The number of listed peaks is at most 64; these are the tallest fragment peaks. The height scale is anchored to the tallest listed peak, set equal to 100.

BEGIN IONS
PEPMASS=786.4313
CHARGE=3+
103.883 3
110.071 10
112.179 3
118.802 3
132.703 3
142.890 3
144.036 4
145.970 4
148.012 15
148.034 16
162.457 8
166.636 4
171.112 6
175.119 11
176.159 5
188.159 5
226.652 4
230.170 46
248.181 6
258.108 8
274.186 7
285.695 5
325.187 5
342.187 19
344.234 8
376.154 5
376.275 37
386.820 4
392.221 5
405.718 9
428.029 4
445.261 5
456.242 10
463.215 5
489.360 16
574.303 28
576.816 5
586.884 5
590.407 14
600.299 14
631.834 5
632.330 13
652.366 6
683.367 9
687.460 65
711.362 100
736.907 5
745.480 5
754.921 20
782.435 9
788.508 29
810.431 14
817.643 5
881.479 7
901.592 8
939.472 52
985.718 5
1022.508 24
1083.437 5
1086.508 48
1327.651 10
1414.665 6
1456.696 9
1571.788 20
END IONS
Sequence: [TMT6plex]-SQEHVEM[Oxidation]LQEITPTLK[TMT6plex]
Confidence: confident, 99%
Alternative assignments: n/a
PTMs: a TMT 6/10/11-plex tag on the N-terminus, oxidation on M7 and a TMT 6/10/11-plex tag on K16 | Monoisotopic mass: 2356.2714 Da | Error: +0.3 ppm | Bonds covered: 14 of 15 | Protein match: Serine/threonine-protein kinase SMG1 (Smg1, Q8BKX6) | Location: 3479-3494 | Order taken from the database: S1-Q2
Peak annotations: y1 376.275, y2 489.360, y3 590.407, y4 687.460, y4²⁺ 344.234, y5 788.508, y6 901.592, b2 445.261, b3 574.303, b4 711.362, b5 810.431, b5²⁺ 405.718, b6 939.472, b7 1086.508, b8²⁺ 600.299, b9 1327.651, b10 1456.696, b7-CH4SO 1022.508, a4 683.367, a5 782.435, internal-QE 258.108, internal-VEM[Oxidation] 376.154, immonium H 110.071, tag ion 230.170

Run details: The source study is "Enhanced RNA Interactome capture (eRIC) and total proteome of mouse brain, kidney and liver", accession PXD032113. Derived from Mus musculus. Experimental condition: strain: C57BL/6J; genotype: wild type. Proteins were cut into peptides with trypsin. Note that the instrument was Orbitrap Fusion Lumos.